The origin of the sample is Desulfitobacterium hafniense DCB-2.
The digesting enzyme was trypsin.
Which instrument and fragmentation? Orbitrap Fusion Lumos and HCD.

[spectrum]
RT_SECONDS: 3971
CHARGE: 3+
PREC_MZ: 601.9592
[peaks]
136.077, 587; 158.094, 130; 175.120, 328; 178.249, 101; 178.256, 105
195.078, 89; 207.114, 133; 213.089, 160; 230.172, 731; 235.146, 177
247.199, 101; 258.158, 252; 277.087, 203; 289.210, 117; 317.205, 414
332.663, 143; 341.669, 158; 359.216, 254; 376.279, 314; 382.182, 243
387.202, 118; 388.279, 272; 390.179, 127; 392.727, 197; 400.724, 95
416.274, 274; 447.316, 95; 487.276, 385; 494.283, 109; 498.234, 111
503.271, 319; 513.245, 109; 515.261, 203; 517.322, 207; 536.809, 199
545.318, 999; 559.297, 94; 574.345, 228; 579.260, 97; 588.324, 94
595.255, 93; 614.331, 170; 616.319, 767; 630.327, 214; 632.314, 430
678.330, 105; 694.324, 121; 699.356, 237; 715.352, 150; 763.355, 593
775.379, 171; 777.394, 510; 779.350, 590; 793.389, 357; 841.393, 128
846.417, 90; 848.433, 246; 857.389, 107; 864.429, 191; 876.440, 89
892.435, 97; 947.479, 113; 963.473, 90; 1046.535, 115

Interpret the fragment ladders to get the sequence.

The precursor at m/z 601.9592 with charge 3+ has a neutral mass of 1802.856 Da.

y ladder from the C-terminus, baseline water + proton = 19.018:
y1 175.120: +156.102 = R
y? 579.260: +404.140 = an unresolved gap
y? 678.330: +99.070 = V
y? 841.393: +163.063 = Y
The whole peptide (MH+) lies 962.47 above the last y ion, matching an unresolved gap

For the b series, read from the N-terminus and start from a proton (1.007):
b1 359.216: +358.209 = E with the terminal +229.16
b2 487.276: +128.060 = Q
b3 616.319: +129.043 = E
b4 779.350: +163.031 = M(+31.99)
b5 892.435: +113.085 = L/I
b6 963.473: +71.038 = A

Partial sequence: (tmt)-EQEM(diox)LAYV[gap 404.140]R. L is written for L/I.

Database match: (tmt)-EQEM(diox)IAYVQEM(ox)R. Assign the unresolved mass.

QEM(ox) accounts for the 404.140 gap (calc. 404.137).
Whole peptide: calculated 1802.838 Da, measured 1802.856.

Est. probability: 0.90
Fragment matches:
136.077	immonium Y
158.094	y(1)-17
175.120	y(1)
230.172	whole tag
258.158	y(2)-64
359.216	b(1)
387.202	y(3)-64
487.276	b(2)
515.261	y(4)-64
579.260	y(4)
588.324	a(3)
614.331	y(5)-64
616.319	b(3)
678.330	y(5)
777.394	y(6)-64
779.350	b(4)
841.393	y(6)
848.433	y(7)-64
892.435	b(5)
963.473	b(6)